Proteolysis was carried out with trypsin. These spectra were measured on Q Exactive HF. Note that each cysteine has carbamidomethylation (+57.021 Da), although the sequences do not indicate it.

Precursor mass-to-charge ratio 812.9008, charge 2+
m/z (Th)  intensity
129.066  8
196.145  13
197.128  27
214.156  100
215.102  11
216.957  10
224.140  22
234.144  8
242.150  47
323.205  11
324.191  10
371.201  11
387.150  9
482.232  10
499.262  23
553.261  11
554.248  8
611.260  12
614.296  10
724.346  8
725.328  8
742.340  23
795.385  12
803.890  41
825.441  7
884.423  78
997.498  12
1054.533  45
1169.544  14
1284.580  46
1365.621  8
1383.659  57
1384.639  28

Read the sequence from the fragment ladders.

Precursor record: m/z 812.9008 | charge 2+ | neutral mass 1623.787 Da.

The y ladder begins at 19.018 (water plus a proton) and is read from the C-terminus:
y2 234.144: +215.126 = possibly K + S (order not shown)
y3 371.201: +137.057 = H
y4 499.262: +128.061 = Q
y5 614.296: +115.034 = D
y6 742.340: +128.044 = Q
y8 884.423: +142.083 = a gap consistent with A + A
y9 997.498: +113.075 = L/I
y10 1054.533: +57.035 = G
y11 1169.544: +115.011 = D
y12 1284.580: +115.036 = D
y13 1383.659: +99.079 = V
The whole peptide (MH+) lies 241.14 above the last y ion, matching possibly L/I + Q (order not shown)

Sequence with mass gaps: [gap 241.14]VDDGL[gap 142.083]QDQH[gap 215.126]. L stands for leucine or isoleucine, which have the same mass.

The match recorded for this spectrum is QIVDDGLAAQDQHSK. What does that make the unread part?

241.14 Da is QI, whose residues add up to 241.143.
142.083 Da is AA, whose residues add up to 142.074.
215.126 Da is SK, whose residues add up to 215.127.
Calculated mass 1623.785 Da; observed 1623.787 Da.

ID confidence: 99%
Marked peaks: y2 (234.144); y3 (371.201); y4 (499.262); y5 (614.296); y6 (742.340); y8 (884.423); y9 (997.498); y10 (1054.533); y11 (1169.544); y12 (1284.580); y13 (1383.659); b2 (242.150); y4-NH3 (482.232); y6-NH3 (725.328); y13-H2O (1365.621); b2-H2O (224.140); b3-H2O (323.205); b3-NH3 (324.191); b5-H2O (553.261); b5-NH3 (554.248); b6-NH3 (611.260); b7-NH3 (724.346); b8-NH3 (795.385); a2 (214.156); precursor-H2O^2 (803.890); int VD (215.102); int VDDG (387.150)